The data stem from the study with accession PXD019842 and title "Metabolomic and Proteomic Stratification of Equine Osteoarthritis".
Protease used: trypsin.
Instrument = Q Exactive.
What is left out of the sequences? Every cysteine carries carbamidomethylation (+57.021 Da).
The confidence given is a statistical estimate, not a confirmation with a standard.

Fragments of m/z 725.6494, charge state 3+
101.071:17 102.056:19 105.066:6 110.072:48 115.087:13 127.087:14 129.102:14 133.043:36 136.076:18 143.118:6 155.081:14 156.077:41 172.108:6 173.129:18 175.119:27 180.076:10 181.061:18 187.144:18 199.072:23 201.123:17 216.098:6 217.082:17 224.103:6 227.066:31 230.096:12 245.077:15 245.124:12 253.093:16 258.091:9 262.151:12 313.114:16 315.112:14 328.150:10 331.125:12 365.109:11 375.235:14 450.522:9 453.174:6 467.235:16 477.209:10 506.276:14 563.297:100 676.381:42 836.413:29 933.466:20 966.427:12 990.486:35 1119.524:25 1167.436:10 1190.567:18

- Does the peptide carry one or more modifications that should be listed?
  Modifications to report: none.

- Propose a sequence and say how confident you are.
  EDSCQLDHAEGPCLGMISR (0.99)

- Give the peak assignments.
  imm Q 101.07; a1+ 102.06; imm H 110.07; int GP-CO 127.09; imm C(cam) 133.04; int GP 155.08; int IS-CO 173.13; y1+ 175.12; int IS 201.12; a2+ 217.08; b2-H2O+ 227.07; int PC-CO 230.10; b2+ 245.08; y2-NH3+ 245.12; int DH 253.09; int PC 258.09; y2+ 262.15; int GPC 315.11; y3+ 375.24; int DHAE 453.17; y8++ 467.24; y4+ 506.28; y5+ 563.30; y6+ 676.38; y7+ 836.41; y8+ 933.47; y9+ 990.49; y10+ 1119.52; b10-H2O+ 1167.44; y11+ 1190.57